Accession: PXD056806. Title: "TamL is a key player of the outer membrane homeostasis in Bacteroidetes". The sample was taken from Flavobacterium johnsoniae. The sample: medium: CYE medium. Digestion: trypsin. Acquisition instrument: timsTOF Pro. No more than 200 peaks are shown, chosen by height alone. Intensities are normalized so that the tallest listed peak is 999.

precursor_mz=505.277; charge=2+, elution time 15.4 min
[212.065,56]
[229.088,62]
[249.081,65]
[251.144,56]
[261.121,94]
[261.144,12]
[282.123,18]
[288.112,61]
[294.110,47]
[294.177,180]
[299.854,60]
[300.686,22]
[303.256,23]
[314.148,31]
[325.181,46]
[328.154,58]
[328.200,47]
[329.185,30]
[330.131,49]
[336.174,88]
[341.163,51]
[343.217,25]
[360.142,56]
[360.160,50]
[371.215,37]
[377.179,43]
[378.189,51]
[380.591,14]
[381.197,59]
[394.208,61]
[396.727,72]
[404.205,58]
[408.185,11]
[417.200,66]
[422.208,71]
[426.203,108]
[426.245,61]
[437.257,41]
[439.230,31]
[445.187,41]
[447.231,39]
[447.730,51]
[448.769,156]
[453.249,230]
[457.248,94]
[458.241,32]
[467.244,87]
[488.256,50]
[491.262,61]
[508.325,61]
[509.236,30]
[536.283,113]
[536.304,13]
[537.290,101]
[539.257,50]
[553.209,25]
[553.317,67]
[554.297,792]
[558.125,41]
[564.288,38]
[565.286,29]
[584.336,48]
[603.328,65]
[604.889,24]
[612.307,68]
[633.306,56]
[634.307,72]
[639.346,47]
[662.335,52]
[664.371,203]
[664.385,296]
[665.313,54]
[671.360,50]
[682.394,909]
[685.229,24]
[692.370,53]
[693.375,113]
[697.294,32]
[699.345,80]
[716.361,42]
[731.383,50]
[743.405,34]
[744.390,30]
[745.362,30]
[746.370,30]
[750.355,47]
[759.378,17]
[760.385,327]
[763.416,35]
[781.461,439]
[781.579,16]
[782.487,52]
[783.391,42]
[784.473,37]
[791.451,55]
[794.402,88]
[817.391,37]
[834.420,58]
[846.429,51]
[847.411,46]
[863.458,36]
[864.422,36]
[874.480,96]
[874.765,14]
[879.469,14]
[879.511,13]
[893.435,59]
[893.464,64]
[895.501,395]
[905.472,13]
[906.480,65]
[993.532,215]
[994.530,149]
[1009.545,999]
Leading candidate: NNVKPYFK [confident]
Calculated mass: 1008.5393 Da | Matched intensity: 42% | Bond coverage: 7 of 7 | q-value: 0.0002 | Source protein: Peptidase family M28 (SAMN05444388_103440, A0A1M5LFZ9) | Protein positions: 81-88 | Order not shown by the fragments: none
Marked peaks:
1009.55 p
682.39 y5
554.30 y4
781.46 y6
895.50 y7
294.18 y2
536.28 b5-17
457.25 y3
699.35 b6-17
553.32 b5
212.07 b2-17
846.43 b7-17
716.36 b6
863.46 b7
439.23 b4-17